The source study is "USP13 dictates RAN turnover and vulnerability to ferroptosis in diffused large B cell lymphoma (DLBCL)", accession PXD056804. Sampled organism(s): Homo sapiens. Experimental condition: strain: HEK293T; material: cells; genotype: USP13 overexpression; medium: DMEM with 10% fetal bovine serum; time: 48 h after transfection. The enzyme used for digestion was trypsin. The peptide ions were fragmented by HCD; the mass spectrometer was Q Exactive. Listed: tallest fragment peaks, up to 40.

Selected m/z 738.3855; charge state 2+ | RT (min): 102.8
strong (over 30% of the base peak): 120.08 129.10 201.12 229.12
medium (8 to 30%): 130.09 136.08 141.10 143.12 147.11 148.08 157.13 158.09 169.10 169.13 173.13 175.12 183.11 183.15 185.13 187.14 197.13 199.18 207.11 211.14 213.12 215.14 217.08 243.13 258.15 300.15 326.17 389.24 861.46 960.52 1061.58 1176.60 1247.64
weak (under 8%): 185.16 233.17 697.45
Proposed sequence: N[Deamidated]LAN[Deamidated]TVTEEILEK
Probability correct: 95%
Chemical formula: C63H106N14O26
Calculated mass: 1474.7403 Da
Matched intensity: 39%
Bond coverage: 7 of 12
Species: Homo sapiens
Order not fixed by the main ion series: N1-L2, T7-I10, L11-E12
Fragment ions: 129.10 is y_1-18, 130.09 is y_1-17, 147.11 is y_1, 201.12 is a_2, 229.12 is b_2, 258.15 is y_2-18, 300.15 is b_3, 389.24 is y_3, 861.46 is y_7, 960.52 is y_8, 1061.58 is y_9, 1176.60 is y_10, 1247.64 is y_11